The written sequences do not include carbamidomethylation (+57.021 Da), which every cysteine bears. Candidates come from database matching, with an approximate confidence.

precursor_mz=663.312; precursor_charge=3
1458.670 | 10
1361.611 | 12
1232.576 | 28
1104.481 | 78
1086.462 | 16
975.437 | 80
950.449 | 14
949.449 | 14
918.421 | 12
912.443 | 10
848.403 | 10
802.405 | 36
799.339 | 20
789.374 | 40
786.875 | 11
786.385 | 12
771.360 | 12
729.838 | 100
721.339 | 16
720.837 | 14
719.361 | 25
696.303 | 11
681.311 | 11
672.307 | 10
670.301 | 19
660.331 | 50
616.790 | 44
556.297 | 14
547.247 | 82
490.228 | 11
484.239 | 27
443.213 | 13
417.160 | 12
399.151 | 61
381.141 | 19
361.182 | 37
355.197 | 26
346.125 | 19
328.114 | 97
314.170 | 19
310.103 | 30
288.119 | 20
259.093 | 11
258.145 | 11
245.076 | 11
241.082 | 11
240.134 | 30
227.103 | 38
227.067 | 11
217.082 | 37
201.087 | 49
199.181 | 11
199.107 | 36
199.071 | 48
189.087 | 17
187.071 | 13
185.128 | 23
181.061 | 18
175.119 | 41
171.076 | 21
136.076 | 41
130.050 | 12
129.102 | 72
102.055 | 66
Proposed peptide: ESEALPEKEGEELGEGER
Probability correct: 0.99
PTMs: none; Calculated mass: 1986.9018 Da; Share of listed intensity explained: 77%; From protein: Caveolae-associated protein 1 (CAVIN1, Q6NZI2); Location: 174-191; Measured neutral mass: 1986.914 Da; Order not fixed by the main ion series: E1-S2, G16-E17
Fragment ions: 102.055: a_1; 175.119: y_1; 185.128: internal AL; 187.071: internal EG; 189.087: a_2; 199.071: b_2-H2O; 199.107: internal PE-CO; 201.087: internal EA; 217.082: b_2; 227.103: internal PE; 240.134: internal EK-H2O; 241.082: internal EE-H2O; 258.145: internal EK; 259.093: internal EE; 288.119: internal SEA; 314.170: internal EAL; 328.114: b_3-H2O; 346.125: b_3; 355.197: internal PEK; 361.182: y_3; 399.151: b_4-H2O; 417.160: b_4; 484.239: internal PEKE; 490.228: y_4; 547.247: y_5; 616.790: y_11++; 660.331: y_6; 670.301: internal PEKEGE; 672.307: y_12-H2O++; 681.311: y_12++; 720.837: y_13-H2O++; 721.339: b_13++; 729.838: y_13++; 771.360: y_7-H2O; 786.385: y_14++; 789.374: y_7; 918.421: y_8; 975.437: y_9; 1086.462: y_10-H2O; 1104.481: y_10; 1232.576: y_11; 1361.611: y_12; 1458.670: y_13

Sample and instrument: Organism: Homo sapiens. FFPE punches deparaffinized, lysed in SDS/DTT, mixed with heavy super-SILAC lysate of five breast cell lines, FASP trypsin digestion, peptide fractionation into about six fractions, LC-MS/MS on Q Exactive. The sample: material: breast tumour tissue (FFPE) spiked with super-SILAC mix. The digesting enzyme was trypsin. The fragments were produced by HCD.